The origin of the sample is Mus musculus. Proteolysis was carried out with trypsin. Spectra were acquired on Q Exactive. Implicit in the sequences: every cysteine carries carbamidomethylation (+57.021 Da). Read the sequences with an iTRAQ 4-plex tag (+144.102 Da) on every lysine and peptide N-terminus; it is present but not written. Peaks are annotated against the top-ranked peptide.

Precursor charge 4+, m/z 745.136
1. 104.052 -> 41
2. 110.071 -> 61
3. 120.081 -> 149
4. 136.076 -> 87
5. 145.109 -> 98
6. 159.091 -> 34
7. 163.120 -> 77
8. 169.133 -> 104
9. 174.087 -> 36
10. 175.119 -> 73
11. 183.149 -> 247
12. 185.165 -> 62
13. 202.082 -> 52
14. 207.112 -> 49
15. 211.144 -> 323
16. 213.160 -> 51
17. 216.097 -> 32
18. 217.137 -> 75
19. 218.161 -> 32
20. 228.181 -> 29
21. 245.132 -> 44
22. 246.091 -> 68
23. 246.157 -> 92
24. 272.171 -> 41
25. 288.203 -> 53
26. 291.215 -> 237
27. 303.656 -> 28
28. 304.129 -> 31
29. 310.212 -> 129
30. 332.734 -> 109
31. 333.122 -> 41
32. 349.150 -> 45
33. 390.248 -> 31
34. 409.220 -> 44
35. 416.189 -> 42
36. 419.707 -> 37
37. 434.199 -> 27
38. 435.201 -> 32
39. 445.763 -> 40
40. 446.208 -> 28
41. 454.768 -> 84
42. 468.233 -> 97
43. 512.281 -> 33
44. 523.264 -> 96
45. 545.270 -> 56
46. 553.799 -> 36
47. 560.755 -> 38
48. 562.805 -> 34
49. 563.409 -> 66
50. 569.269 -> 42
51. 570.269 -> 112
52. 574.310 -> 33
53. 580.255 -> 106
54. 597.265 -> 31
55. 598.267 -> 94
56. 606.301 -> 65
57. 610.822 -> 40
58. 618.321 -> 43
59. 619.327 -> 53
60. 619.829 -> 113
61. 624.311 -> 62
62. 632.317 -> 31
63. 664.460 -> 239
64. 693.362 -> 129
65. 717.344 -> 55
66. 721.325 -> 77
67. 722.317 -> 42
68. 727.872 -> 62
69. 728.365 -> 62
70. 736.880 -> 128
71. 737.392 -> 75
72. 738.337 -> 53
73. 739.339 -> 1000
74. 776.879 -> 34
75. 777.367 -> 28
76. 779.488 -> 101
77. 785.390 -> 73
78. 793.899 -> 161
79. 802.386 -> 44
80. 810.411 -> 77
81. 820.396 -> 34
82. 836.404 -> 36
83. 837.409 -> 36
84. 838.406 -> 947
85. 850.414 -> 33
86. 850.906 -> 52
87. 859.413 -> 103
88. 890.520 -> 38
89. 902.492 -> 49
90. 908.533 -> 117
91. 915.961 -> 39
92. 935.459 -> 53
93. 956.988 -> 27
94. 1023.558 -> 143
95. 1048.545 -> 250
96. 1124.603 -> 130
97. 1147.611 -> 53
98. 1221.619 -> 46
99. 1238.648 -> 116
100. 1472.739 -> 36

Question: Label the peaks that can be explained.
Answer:
imm. M	104.052
imm. F	120.081
imm. Y	136.076
intact tag	145.109
int. NS-CO	174.087
int. PL-CO	183.149
int. LV-CO	185.165
int. NS	202.082
int. PL	211.144
int. LV	213.160
int. NT	216.097
int. LM-CO	217.137
a1	218.161
int. LM	245.132
int. MN	246.091
b1	246.157
y1	291.215
int. VPL	310.212
y3(2+)	332.734
int. MNS	333.122
int. NSF	349.150
y4(2+)	390.248
b2	409.220
y5-H2O(2+)	445.763
int. LMNS	446.208
y5(2+)	454.768
y6(2+)	512.281
b3	523.264
y7-H2O(2+)	553.799
y7(2+)	562.805
y2	563.409
b4-H2O	606.301
y8-H2O(2+)	610.822
int. EDTK	618.321
y8(2+)	619.829
b4	624.311
y3	664.460
y9(2+)	693.362
b5-H2O	721.325
b5-NH3	722.317
y10-H2O(2+)	727.872
y10-NH3(2+)	728.365
y10(2+)	736.880
b5	739.339
y4	779.488
y11-NH3(2+)	785.390
y11(2+)	793.899
a6	810.411
b6-H2O	820.396
b6	838.406
y12-H2O(2+)	850.414
y12-NH3(2+)	850.906
y12(2+)	859.413
y5-H2O	890.520
y5	908.533
y13(2+)	915.961
b7	935.459
y14-NH3(2+)	956.988
y6	1023.558
b8	1048.545
y7	1124.603
b9	1147.611
y8-NH3	1221.619
y8	1238.648
y10	1472.739

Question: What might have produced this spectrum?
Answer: TYNTDVPLVLMNSFNTDEDTKK, very strong, 99%

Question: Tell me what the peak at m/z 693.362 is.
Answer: At m/z 693.362: y9(2+), corresponding to the last 9 residues (FNTDEDTKK), charge 2+.

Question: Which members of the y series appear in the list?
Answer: y1, y2, y3, y4, y5, y6, y7, y8, y9, y10, y11, y12 and y13.